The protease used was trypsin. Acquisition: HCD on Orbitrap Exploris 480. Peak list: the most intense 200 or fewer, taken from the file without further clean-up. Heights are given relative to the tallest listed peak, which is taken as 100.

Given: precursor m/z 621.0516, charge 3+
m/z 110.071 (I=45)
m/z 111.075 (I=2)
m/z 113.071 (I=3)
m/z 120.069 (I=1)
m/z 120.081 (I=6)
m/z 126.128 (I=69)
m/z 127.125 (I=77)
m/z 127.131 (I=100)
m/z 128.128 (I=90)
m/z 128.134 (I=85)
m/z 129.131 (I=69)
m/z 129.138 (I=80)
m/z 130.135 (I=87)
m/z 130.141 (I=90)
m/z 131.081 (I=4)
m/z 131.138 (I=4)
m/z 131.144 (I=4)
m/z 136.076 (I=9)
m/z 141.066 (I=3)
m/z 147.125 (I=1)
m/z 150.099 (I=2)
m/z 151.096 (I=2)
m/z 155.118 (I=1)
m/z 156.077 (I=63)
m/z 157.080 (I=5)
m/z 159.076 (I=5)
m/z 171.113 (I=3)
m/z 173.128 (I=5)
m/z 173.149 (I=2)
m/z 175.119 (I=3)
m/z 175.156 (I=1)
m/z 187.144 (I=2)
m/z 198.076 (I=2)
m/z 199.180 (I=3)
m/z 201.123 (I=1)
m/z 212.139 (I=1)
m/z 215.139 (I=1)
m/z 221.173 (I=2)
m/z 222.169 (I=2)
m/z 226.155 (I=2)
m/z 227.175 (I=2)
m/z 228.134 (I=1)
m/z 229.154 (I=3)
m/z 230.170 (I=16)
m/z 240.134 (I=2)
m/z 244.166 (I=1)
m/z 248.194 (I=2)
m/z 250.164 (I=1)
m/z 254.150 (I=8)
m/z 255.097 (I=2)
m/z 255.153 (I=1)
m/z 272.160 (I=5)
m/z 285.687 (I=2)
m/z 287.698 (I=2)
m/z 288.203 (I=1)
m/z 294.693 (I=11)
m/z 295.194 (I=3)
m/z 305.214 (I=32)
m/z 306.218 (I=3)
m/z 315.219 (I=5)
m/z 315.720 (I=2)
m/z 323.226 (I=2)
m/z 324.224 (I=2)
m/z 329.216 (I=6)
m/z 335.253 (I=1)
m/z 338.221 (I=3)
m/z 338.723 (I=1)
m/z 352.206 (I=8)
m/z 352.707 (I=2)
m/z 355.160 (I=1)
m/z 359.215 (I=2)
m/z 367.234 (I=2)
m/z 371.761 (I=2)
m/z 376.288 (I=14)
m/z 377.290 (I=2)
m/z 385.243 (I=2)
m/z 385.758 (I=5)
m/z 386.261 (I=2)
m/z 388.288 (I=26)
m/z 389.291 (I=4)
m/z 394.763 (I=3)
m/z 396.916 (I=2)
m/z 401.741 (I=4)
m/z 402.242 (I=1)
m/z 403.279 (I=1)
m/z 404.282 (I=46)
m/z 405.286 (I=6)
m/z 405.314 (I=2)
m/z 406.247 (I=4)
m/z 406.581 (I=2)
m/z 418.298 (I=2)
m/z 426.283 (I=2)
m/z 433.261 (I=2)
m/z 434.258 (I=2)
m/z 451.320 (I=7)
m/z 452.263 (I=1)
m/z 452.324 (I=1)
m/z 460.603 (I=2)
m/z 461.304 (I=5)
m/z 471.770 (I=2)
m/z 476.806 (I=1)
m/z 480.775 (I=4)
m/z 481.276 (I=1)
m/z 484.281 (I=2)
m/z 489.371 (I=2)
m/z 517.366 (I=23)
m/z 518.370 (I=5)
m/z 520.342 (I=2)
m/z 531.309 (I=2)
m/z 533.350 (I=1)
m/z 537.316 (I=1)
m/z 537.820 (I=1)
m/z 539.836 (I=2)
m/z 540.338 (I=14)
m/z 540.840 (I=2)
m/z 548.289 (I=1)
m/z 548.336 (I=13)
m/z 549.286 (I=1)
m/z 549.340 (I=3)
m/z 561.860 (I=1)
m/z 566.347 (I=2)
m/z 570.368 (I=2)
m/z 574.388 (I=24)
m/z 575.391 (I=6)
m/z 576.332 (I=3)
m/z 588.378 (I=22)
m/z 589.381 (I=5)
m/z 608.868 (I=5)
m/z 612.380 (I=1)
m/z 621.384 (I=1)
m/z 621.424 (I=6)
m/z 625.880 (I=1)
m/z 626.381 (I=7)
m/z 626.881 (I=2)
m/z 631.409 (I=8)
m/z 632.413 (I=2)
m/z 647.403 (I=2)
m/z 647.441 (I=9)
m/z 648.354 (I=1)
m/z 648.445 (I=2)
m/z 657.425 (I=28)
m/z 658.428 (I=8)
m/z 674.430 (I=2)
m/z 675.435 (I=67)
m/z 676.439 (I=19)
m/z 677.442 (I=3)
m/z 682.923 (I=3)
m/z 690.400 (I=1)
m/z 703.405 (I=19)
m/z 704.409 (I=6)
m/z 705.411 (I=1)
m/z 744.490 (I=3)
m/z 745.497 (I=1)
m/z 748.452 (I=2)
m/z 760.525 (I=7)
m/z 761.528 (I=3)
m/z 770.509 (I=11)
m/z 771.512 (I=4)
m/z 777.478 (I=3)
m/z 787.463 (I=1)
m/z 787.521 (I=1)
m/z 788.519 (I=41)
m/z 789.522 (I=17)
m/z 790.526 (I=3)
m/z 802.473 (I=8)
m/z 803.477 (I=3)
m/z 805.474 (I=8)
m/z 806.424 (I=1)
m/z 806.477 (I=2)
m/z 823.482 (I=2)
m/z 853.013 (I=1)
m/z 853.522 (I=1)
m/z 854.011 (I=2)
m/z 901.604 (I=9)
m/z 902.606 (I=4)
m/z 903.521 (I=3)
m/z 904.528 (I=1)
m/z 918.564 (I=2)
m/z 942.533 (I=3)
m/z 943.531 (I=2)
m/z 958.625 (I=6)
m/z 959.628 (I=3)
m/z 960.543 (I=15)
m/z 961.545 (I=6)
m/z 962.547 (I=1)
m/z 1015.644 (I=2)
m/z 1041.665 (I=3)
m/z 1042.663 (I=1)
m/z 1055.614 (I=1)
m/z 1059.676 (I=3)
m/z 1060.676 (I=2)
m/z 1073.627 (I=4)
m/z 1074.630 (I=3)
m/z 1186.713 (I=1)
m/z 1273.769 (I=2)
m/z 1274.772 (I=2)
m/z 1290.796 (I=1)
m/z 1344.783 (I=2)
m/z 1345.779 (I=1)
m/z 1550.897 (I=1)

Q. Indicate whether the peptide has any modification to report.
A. Yes, it bears a TMTpro tag on the N-terminus and a TMTpro tag on K11.

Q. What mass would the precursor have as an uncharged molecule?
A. Multiplying (m/z − 1.00728) by 3 gives a neutral mass of 1860.133 Da.

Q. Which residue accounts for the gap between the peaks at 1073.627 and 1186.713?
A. They sit 113.086 apart, and that matches leucine or isoleucine (L/I) (residue mass 113.084).

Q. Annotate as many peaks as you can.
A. 156.08 [y_1 +H]; 588.38 [y_2 +K(+304.21)]; 294.69 [y_2(2+)]; 703.41 [y_3 +D]; 352.21 [y_3(2+)]; 802.47 [y_4 +V]; 401.74 [y_4(2+)]; 903.52 [y_5 +T]; 452.26 [y_5(2+)]; 960.54 [y_6 +G]; 480.78 [y_6(2+)]; 1073.63 [y_7 +L]; 537.32 [y_7(2+)]; 1186.71 [y_8 +L]; 1344.78 [y_10 +GT]; 404.28 [b_1 +(+304.21)-V]; 517.37 [b_2 +I]; 574.39 [b_3 +G]; 675.44 [b_4 +T]; 788.52 [b_5 +L]; 901.60 [b_6 +L]; 958.63 [b_7 +G]; 1059.68 [b_8 +T]; 1273.77 [b_10 +VD]; 570.37 [y_2-18]; 942.53 [y_6-18]; 471.77 [y_6-18(2+)]; 1055.61 [y_7-18]; 657.43 [b_4-18]; 770.51 [b_5-18]; 1041.67 [b_8-18]; 376.29 [a_1]; 489.37 [a_2]; 647.44 [a_4]; 760.53 [a_5]; 131.08 [internal GT-28]; 141.07 [internal GT-18]; 159.08 [internal GT]; 171.11 [internal IG]; 173.13 [internal TV-28]; 187.14 [internal TL-28]; 199.18 [internal LL-28]; 201.12 [internal TV]; 215.14 [internal TL]; 227.18 [internal LL]; 254.15 [internal IGT-18]; 272.16 [internal IGT]; 385.24 [internal IGTL]; 520.34 [internal DK(+304.21)-28]; 548.34 [internal DK(+304.21)]; 647.40 [internal VDK(+304.21)]; 748.45 [internal TVDK(+304.21)]; 110.07 [Imm-H]; 305.21 [tag ion]; 126.13 [reporter ion]; 127.13 [reporter ion]; 127.13 [reporter ion]; 128.13 [reporter ion]; 128.13 [reporter ion]; 129.13 [reporter ion]; 129.14 [reporter ion]; 130.14 [reporter ion]; 130.14 [reporter ion]; 131.14 [reporter ion]; 131.14 [reporter ion]; 111.08 [Imm-H isotope]; 157.08 [y_1 isotope]; 255.15 [internal IGT-18 isotope]; 295.19 [y_2(2+) isotope]; 306.22 [tag ion isotope]; 352.71 [y_3(2+) isotope]; 377.29 [a_1 isotope]; 402.24 [y_4(2+) isotope]; 405.29 [b_1 isotope]; 481.28 [y_6(2+) isotope]; 518.37 [b_2 isotope]; 537.82 [y_7(2+) isotope]; 549.34 [internal DK(+304.21) isotope]; 575.39 [b_3 isotope]; 589.38 [y_2 isotope]; 648.45 [a_4 isotope]; 658.43 [b_4-18 isotope]; 676.44 [b_4 isotope]; 677.44 [b_4 2nd isotope]; 704.41 [y_3 isotope]; 705.41 [y_3 2nd isotope]; 761.53 [a_5 isotope]; 771.51 [b_5-18 isotope]; 789.52 [b_5 isotope]; 790.53 [b_5 2nd isotope]; 803.48 [y_4 isotope]; 902.61 [b_6 isotope]; 904.53 [y_5 isotope]; 943.53 [y_6-18 isotope]; 959.63 [b_7 isotope]; 961.55 [y_6 isotope]; 962.55 [y_6 2nd isotope]; 1042.66 [b_8-18 isotope]; 1060.68 [b_8 isotope]; 1074.63 [y_7 isotope]; 1274.77 [b_10 isotope]; 1345.78 [y_10 isotope]

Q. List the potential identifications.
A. (+304.21)-VIGTLLGTVDK(+304.21)H (99%)

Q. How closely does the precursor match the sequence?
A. The theoretical value, m/z 621.0516, yields a relative error of 0.0 ppm.

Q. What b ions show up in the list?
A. b1, b2, b3, b4, b5, b6, b7, b8 and b10.

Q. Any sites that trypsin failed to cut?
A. No cut occurred after K11, so the count is 1.